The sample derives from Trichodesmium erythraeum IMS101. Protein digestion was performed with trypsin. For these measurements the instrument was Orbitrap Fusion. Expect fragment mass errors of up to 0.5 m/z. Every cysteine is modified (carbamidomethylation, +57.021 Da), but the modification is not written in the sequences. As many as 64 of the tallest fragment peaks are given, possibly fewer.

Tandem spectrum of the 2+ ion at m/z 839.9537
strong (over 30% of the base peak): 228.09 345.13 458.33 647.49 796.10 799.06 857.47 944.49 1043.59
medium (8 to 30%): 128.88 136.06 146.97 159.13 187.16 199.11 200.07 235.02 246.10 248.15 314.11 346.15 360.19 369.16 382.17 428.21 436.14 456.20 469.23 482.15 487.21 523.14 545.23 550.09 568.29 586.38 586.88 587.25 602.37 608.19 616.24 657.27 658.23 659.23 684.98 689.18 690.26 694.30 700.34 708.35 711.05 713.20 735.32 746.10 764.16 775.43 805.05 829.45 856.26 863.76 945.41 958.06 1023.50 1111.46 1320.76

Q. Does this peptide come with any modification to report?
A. None.

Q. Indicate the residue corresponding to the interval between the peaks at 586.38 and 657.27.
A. Gap 70.89: alanine (A), residue mass 71.04.

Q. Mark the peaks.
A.
345.13: y3
944.49: y10
1043.59: y11
228.09: b3-H2O
458.33: y4
857.47: y9
456.20: b5-NH3
945.41: y10 iso1
146.97: y1
246.10: b3
1320.76: y13
586.38: y6
735.32: b7
136.06: imm. Y
657.27: y7
568.29: y6-H2O
248.15: y2
608.19: a6

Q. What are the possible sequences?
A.
1. SGTLNYVSSLAGALPTK: 99%

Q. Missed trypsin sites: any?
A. None were missed.

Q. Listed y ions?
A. y1, y2, y3, y4, y6, y7, y9, y10, y11 and y13.

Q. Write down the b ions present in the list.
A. b3 and b7.

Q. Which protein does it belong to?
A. Peptidase S13, D-Ala-D-Ala carboxypeptidase C (Tery_4430, Q10WF7), residues 366 to 382.